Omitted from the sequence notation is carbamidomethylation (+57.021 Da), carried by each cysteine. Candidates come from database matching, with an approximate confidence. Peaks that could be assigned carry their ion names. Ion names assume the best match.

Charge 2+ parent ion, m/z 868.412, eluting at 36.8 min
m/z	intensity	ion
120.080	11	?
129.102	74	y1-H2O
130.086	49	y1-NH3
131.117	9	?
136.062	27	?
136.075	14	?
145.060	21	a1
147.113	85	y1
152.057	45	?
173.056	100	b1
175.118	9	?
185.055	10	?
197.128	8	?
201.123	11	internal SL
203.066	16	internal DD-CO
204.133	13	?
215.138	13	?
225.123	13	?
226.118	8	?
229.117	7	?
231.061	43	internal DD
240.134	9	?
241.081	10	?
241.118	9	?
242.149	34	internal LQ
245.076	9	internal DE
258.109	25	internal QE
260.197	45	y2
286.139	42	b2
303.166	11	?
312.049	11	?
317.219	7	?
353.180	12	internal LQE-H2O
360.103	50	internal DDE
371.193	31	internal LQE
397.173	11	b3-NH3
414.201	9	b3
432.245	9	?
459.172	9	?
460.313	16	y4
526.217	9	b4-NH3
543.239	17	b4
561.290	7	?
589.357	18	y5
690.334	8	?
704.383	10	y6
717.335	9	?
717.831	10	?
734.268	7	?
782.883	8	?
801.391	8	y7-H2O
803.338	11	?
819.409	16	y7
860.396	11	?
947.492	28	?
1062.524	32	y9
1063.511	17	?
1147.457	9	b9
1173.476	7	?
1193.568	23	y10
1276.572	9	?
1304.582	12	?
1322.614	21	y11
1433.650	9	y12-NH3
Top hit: [Carbamyl]-ELQEMDKDDESLIK
Reliability: 0.90
Share of listed intensity explained: 68% | Protein's organism: Homo sapiens

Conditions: Sample organism: Homo sapiens. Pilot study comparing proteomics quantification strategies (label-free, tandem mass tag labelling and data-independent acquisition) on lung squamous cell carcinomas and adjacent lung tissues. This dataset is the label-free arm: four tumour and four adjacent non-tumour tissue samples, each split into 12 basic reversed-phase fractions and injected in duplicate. Recorded for this sample: material: lung tissue; clinical group: lung squamous cell carcinoma tumor; method: label-free LC-MS/MS, Q Exactive, basic reversed-phase fractionation; fraction: bRPLC fraction 05. Proteins were digested with trypsin. Dissociation method: HCD.